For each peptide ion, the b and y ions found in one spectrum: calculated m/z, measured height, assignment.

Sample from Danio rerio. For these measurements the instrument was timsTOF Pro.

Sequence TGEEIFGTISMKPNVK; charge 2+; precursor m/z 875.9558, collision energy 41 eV
417.16[35](b(4))  457.28[100](y(4))  530.25[58](b(5))  585.37[79](y(5))  677.31[17](b(6))
716.41[47](y(6))  734.34[35](b(7))  803.44[12](y(7))  1017.58[46](y(9))  1035.50[21](b(10))
1074.60[59](y(10))  1221.67[44](y(11))

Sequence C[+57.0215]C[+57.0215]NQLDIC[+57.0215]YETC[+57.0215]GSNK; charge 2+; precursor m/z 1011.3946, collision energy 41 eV
321.07[29](b(2))  348.19[35](y(3))  405.21[38](y(4))  435.11[54](b(3))  563.17[100](b(4))
565.24[47](y(5))  666.29[45](y(6))  676.25[33](b(5))  791.28[40](b(6))  795.33[47](y(7))
904.37[51](b(7))  958.39[15](y(8))  1064.40[47](b(8))  1118.42[12](y(9))  1346.54[13](y(11))
1459.62[35](y(12))

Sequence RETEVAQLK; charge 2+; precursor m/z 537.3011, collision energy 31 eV
260.20[65](y(2))  286.15[23](b(2))  387.20[6](b(3))  388.26[26](y(3))  459.29[30](y(4))
516.24[59](b(4))  558.36[18](y(5))  615.31[78](b(5))  686.35[100](b(6))  788.45[15](y(7))
814.41[70](b(7))  917.49[6](y(8))  927.49[6](b(8))

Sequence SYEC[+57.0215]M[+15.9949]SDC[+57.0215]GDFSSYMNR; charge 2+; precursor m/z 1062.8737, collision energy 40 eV
251.10[62](b(2))  289.16[90](y(2))  380.15[46](b(3))  420.20[83](y(3))  540.18[77](b(4))
583.27[40](y(4))  670.30[52](y(5))  687.21[19](b(5))  757.33[71](y(6))  774.24[46](b(6))
889.27[65](b(7))  904.40[46](y(7))  1049.30[92](b(8))  1076.45[35](y(9))  1221.35[100](b(10))
1236.48[19](y(10))

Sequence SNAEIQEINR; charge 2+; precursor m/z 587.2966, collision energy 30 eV
202.08[33](b(2))  273.12[23](b(3))  289.16[18](y(2))  402.16[43](b(4))  402.25[44](y(3))
515.25[12](b(5))  531.29[50](y(4))  643.30[29](b(6))  659.35[100](y(5))  772.35[14](b(7))
772.43[99](y(6))  885.43[5](b(8))  901.47[38](y(7))  972.51[51](y(8))

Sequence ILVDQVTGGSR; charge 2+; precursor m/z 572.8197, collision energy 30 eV
227.18[48](b(2))  319.17[25](y(3))  326.24[29](b(3))  376.19[28](y(4))  441.27[38](b(4))
477.24[100](y(5))  569.33[21](b(5))  576.31[59](y(6))  668.40[54](b(6))  704.37[29](y(7))
819.40[38](y(8))  918.46[71](y(9))  1031.55[26](y(10))